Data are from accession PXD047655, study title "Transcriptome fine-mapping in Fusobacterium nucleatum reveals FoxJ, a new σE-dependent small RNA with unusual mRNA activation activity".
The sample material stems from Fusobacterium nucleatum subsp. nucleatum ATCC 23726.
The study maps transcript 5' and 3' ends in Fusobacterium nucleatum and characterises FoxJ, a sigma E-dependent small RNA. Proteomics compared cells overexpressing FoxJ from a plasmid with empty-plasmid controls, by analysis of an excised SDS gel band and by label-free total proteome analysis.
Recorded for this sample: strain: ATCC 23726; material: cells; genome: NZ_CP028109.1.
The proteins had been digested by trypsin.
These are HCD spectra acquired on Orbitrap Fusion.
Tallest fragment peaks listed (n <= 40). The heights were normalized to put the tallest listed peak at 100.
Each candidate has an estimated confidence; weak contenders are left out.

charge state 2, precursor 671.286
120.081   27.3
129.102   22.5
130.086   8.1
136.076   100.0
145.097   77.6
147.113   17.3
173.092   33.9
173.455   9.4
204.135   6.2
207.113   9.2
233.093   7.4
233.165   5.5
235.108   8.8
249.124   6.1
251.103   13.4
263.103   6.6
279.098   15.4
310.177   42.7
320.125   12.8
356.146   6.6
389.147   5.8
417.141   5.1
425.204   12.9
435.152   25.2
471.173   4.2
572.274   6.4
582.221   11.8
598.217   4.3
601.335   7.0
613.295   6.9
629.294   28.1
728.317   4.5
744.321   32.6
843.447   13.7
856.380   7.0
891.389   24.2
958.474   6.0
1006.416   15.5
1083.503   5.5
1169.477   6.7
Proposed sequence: TAYDFN[Deamidated]GFDYK
P(correct): 0.99
Other contenders: none
Theoretical neutral mass: 1340.5561 Da; Intensity explained: 82%; Bonds covered: 9 of 10; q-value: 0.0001
Assignments: imm(F) 120.08; y1-H2O 129.10; y1-NH3 130.09; imm(Y) 136.08; a2 145.10; y1 147.11; b2 173.09; AY-CO internal 207.11; AY internal 235.11; YD-CO internal 251.10; DF internal 263.10; YD internal 279.10; y2 310.18; FN[Deamidated]G internal 320.13; y3 425.20; DFN[Deamidated]G internal 435.15; y4 572.27; y5 629.29; y6 744.32; y7 891.39; y8 1006.42; y9 1169.48